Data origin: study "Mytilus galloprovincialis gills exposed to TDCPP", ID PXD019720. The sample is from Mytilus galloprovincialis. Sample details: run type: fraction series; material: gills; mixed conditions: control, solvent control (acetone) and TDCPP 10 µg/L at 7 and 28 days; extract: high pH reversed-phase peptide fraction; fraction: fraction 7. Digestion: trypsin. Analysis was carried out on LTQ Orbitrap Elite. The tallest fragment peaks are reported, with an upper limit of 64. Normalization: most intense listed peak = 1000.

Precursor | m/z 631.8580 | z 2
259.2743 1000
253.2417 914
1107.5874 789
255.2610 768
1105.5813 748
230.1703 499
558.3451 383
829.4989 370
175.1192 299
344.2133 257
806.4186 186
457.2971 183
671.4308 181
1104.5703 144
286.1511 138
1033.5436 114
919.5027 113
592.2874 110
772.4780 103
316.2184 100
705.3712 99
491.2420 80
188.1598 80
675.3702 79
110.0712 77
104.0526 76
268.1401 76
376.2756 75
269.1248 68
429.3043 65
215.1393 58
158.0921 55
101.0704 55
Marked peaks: {"175.1192": "y1", "491.2420": "y4", "592.2874": "y5", "705.3712": "y6", "806.4186": "y7", "919.5027": "y8", "344.2133": "b1", "457.2971": "b2", "558.3451": "b3", "671.4308": "b4", "772.4780": "b5", "829.4989": "b6", "158.0921": "y1-NH3", "286.1511": "y2-NH3", "316.2184": "a1", "429.3043": "a2", "101.0704": "imm Q", "104.0526": "imm M", "230.1703": "cleaved tag"}
ID: (+229.16)-NLTLTGMQR
Confidence: 0.99
Modifications: a TMT 6/10/11-plex tag on the N-terminus
Elemental formula: C50[13C]4H96N15[15N]O16S
Monoisotopic mass: 1261.7015 Da
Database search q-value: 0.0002
From protein: Tektin (MGAL_10B039022, A0A8B6CY60)
Residues: 407-415
Residues the ladder does not order: M7-Q8